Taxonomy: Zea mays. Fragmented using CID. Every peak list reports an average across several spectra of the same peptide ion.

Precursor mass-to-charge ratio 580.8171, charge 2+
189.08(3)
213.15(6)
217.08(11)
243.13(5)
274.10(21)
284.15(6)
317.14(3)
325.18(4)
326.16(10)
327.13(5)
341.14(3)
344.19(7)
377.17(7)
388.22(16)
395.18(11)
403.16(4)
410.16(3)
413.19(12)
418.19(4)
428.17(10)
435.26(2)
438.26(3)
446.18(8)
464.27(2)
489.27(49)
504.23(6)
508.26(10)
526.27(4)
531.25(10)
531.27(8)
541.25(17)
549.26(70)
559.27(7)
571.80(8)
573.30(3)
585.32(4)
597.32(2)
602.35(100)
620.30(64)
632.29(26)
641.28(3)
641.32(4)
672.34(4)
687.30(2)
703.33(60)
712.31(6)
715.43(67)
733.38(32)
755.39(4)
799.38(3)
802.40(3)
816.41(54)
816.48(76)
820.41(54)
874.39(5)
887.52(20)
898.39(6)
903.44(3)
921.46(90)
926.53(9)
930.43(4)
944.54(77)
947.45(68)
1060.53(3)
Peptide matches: {"SEGATILTGGVR": "almost certain, 99%"}
Modifications: none
Elemental formula: C48H85N15O18
Matched intensity: 44%
Organism: Zea mays
Ions assigned: 602.35 = y6; 944.54 = y10; 816.48 = y8; 715.43 = y7; 489.27 = y5; 274.10 = b3; 887.52 = y9; 541.25 = b6-H2O; 388.22 = y4; 217.08 = b2; 428.17 = b5-H2O; 926.53 = y10-H2O; 446.18 = b5; 531.27 = a6; 571.80 = parent-H2O++; 559.27 = b6; 327.13 = b4-H2O; 418.19 = a5; 672.34 = b7; 755.39 = b8-H2O; 585.32 = y6-NH3; 189.08 = a2; 435.26 = y9-H2O++